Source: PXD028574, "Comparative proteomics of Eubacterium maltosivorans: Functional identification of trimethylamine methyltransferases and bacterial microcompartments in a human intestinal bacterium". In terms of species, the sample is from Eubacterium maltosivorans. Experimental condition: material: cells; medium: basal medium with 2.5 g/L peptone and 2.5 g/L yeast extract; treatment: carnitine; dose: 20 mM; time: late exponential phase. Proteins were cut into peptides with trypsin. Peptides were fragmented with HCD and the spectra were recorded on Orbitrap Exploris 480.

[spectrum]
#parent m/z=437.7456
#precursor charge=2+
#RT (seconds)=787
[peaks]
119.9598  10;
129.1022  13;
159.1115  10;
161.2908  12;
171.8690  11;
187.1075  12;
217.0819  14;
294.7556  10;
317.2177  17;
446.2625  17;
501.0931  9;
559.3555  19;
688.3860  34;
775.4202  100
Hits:
- VSEIEGLK - 0.99
Modifications: none
Calculated mass: 873.4807 Da
Bonds covered: 4 of 7
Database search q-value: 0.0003
Protein match: Aconitate hydratase (CPZ25_009785, A0A4P9C822)
Position in protein: 281-288
Ion assignments: y1-H2O = 129.10; a2 = 159.11; b2 = 187.11; SE internal = 217.08; y3 = 317.22; y4 = 446.26; y6 = 688.39; y7 = 775.42